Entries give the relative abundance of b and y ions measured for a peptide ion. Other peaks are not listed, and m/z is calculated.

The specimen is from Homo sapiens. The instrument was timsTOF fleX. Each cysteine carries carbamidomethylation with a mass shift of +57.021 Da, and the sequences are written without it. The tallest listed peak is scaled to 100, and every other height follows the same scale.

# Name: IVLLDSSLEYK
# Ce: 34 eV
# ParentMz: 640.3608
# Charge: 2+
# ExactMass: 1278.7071
841.394  17.5 [y7]
841.503  4.9 [b8]
954.478  38.6 [y8]
1067.562  100.0 [y9]
1166.630  20.2 [y10]
$$$$

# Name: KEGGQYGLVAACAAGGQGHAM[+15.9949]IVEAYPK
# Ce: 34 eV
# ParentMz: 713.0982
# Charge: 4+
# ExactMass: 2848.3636
717.346  27.2 [b15(2+)]
808.398  64.8 [y16(2+)]
809.886  52.8 [b17(2+)]
833.415  23.2 [b8]
888.414  48.8 [y17(2+)]
923.932  8.8 [y18(2+)]
932.484  8.8 [b9]
959.451  24.8 [y19(2+)]
966.496  8.8 [y8]
1003.521  100.0 [b10]
1072.504  8.8 [b22(2+)]
1074.558  8.8 [b11]
1174.593  8.0 [y10]
$$$$

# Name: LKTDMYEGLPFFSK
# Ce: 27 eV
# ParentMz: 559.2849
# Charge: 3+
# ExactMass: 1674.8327
648.321  35.9 [b11(2+)]
717.834  65.6 [y12(2+)]
881.407  56.2 [b7]
938.429  100.0 [b8]
1051.513  37.5 [b9]
$$$$

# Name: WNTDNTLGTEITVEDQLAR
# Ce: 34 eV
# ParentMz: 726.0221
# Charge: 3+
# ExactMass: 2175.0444
731.368  55.0 [y6]
732.295  68.8 [b6]
773.410  65.0 [y14(2+)]
830.431  13.7 [y15(2+)]
830.437  62.5 [y7]
845.379  12.5 [b7]
902.400  100.0 [b8]
931.484  63.8 [y8]
1003.448  20.0 [b9]
1044.568  30.0 [y9]
1132.491  98.7 [b10]
$$$$

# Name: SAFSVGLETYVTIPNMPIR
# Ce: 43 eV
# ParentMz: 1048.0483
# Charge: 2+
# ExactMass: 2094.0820
393.177  23.1 [b4]
941.524  84.6 [y8]
1040.592  42.3 [y9]
1055.504  100.0 [b10]
1154.573  65.4 [b11]
1304.703  19.2 [y11]
$$$$

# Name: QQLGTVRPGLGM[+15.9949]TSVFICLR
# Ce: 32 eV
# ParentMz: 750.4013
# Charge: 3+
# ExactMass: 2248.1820
783.447  6.0 [b7]
894.487  7.1 [y7]
911.987  28.3 [y16(2+)]
940.498  7.1 [y17(2+)]
995.534  32.1 [y8]
997.040  100.0 [y18(2+)]
1061.069  5.4 [y19(2+)]
$$$$

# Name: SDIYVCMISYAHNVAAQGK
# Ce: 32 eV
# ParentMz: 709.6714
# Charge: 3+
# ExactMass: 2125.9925
777.839  18.8 [b13(2+)]
824.437  100.0 [y8]
827.374  84.1 [b14(2+)]
895.474  52.2 [y9]
906.432  97.1 [y16(2+)]
962.974  59.4 [y17(2+)]
1020.487  15.9 [y18(2+)]
1058.538  42.0 [y10]
$$$$

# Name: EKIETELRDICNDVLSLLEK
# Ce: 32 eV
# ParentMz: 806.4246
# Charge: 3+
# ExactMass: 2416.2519
808.883  26.3 [b13(2+)]
843.446  44.4 [b7]
858.417  27.3 [b14(2+)]
908.977  62.6 [y15(2+)]
959.501  28.3 [y16(2+)]
1015.017  28.3 [b17(2+)]
1024.022  100.0 [y17(2+)]
1030.578  67.7 [y9]
1071.559  28.3 [b18(2+)]
1080.564  90.9 [y18(2+)]
$$$$